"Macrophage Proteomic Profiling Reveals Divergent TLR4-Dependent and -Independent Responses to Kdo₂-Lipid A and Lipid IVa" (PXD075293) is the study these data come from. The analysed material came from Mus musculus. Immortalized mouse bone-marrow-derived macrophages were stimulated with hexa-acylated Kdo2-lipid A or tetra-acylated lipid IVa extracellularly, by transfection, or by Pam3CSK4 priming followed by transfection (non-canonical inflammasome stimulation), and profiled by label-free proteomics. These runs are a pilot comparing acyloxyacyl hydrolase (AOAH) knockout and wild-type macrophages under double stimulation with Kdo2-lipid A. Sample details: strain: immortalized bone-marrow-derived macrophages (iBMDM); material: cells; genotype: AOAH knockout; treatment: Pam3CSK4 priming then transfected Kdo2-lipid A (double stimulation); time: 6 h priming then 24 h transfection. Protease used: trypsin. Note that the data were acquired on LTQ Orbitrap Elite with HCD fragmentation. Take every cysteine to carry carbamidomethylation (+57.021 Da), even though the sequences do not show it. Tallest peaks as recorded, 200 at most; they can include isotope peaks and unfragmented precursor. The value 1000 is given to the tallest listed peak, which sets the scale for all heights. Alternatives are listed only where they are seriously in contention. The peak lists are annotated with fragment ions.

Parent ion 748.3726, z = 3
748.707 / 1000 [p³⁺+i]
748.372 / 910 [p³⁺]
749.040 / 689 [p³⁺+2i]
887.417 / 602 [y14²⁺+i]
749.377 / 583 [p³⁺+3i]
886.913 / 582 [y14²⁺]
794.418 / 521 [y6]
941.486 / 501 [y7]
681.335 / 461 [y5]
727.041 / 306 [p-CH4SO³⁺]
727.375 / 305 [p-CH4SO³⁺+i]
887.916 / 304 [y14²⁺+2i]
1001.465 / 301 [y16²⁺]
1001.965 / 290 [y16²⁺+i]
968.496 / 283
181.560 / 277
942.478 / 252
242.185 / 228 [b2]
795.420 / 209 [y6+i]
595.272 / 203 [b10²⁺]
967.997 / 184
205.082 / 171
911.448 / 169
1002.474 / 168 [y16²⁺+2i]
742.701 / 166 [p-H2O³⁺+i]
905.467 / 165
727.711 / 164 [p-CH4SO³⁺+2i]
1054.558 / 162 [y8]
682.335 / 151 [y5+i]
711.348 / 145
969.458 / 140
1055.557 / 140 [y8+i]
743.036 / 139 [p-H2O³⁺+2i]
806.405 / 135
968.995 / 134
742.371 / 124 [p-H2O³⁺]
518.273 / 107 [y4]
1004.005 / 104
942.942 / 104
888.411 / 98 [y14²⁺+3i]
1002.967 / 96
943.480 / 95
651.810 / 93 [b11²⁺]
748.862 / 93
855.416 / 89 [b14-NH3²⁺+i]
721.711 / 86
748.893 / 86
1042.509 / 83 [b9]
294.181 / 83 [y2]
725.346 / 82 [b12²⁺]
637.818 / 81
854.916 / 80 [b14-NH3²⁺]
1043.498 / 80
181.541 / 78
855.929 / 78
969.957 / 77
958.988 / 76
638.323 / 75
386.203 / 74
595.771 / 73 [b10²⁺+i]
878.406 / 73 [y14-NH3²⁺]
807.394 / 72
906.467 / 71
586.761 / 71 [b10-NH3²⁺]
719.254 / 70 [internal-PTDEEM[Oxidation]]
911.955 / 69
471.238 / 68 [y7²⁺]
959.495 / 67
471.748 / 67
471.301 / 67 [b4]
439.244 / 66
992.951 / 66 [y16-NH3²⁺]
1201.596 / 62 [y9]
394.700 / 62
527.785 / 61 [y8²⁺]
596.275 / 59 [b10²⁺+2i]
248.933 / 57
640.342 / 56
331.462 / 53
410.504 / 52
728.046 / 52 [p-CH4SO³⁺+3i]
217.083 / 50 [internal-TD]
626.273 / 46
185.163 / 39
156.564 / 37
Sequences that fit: {"LKTQPTDEEM[Oxidation]LFIYSHFK": "99%"}
Mods: oxidation on M10
Chemical formula: C103H155N23O31S
Precursor error: -0.9 ppm
Share of listed intensity explained: 72%
Species: Mus musculus
Measured neutral mass: 2242.096 Da
Residues whose order the peaks leave open: L1-K2, T3-Q4, P5-E9, S15-H16, F17-K18